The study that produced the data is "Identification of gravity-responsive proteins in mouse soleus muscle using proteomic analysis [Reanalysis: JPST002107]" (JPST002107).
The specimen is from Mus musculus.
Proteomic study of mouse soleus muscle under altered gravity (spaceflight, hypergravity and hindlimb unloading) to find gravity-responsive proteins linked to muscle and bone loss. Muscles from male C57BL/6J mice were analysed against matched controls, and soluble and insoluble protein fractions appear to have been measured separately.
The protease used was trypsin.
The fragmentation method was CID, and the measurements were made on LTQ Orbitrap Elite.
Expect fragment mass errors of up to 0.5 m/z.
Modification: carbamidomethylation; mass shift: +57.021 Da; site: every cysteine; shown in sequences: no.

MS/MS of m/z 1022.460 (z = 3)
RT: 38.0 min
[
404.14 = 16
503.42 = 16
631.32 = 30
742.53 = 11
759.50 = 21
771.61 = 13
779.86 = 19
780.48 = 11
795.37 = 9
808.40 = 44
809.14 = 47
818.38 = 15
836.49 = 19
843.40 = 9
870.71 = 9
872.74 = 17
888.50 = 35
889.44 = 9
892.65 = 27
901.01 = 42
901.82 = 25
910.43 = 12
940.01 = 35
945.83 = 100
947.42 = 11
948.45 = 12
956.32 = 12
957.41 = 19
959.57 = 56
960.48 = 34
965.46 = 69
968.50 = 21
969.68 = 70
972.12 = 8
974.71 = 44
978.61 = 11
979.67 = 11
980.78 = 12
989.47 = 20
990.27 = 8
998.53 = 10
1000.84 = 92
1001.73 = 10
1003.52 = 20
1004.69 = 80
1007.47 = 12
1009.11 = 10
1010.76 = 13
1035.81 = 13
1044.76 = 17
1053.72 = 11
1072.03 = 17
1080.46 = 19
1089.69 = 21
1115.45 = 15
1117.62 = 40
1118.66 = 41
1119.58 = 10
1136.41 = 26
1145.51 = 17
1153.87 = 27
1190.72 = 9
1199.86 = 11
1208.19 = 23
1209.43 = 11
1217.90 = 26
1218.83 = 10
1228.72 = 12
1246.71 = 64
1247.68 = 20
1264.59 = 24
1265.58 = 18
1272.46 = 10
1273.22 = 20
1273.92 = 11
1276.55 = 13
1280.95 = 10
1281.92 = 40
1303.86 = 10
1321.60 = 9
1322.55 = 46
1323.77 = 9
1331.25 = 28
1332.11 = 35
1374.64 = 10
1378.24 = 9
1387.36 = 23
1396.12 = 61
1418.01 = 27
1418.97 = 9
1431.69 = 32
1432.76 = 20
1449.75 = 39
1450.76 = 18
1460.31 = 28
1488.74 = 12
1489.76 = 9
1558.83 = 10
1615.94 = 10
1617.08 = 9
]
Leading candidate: ETPWHGQGQDQ(+0.98)GQGPSQESAAEQGAVEKQ [favoured] / ETPWHGQGQDQGQ(+0.98)GPSQESAAEQGAVEKQ [outside chance]
Too few site-determining ions to place the modification firmly.
Protein: Synaptophysin-like protein 2 (Sypl2, O89104)
Protein positions: 236-264
Organism: Mus musculus
Identified fragments, taking the likeliest candidate:
mz,ion
404.14,y3
503.42,y4
631.32,y6
759.50,y7
779.86,y15²⁺
808.40,y16²⁺
818.38,b7-H2O
836.49,b7
872.74,y17²⁺
888.50,y8
889.44,y8 iso1
901.01,y18²⁺
910.43,b17²⁺
945.83,y27³⁺
959.57,y9
960.48,y9 iso1
965.46,y19²⁺
1003.52,b9-H2O
1089.69,b21²⁺
1117.62,y11
1208.19,y24²⁺
1246.71,y12 or b24²⁺
1273.22,b25-H2O²⁺
1276.55,y25²⁺
1281.92,b25²⁺
1322.55,b12
1374.64,y13
1396.12,b27²⁺
1558.83,y15
1615.94,y16
1617.08,y16 iso1